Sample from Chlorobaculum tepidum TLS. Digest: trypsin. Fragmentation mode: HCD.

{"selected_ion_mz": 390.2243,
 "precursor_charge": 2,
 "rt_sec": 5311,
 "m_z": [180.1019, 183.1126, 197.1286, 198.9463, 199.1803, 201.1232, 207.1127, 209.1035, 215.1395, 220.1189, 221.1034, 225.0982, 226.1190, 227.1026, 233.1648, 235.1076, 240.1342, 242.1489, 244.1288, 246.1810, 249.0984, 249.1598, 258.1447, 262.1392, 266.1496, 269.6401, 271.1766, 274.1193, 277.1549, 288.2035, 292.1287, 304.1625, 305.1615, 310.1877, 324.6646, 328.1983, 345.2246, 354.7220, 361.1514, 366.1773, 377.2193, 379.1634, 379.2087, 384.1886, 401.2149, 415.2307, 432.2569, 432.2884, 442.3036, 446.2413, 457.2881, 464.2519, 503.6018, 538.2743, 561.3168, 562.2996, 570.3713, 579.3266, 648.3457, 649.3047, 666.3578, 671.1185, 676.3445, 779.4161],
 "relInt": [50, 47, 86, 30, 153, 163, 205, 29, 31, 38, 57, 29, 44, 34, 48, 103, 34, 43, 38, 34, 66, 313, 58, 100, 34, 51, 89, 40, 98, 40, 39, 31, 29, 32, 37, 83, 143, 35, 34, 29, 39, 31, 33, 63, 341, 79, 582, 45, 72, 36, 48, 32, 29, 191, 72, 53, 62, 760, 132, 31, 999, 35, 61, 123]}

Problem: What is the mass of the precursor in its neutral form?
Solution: 778.434 Da = 2 × (m/z − 1.00728).

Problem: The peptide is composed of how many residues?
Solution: 7 residues long.

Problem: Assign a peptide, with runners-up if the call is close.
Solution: LSFSGIR
Est. probability: 99%

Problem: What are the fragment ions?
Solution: 183.1126 is b2-H2O, 201.1232 is b2, 207.1127 is SF-CO internal, 235.1076 is SF internal, 240.1342 is SGI-H2O internal, 258.1447 is SGI internal, 271.1766 is y2-NH3, 274.1193 is FSG-H2O internal, 288.2035 is y2, 292.1287 is FSG internal, 328.1983 is y3-NH3, 345.2246 is y3, 379.1634 is SFSG internal, 415.2307 is y4-NH3, 432.2569 is y4, 561.3168 is y5-H2O, 562.2996 is y5-NH3, 579.3266 is y5, 648.3457 is y6-H2O, 666.3578 is y6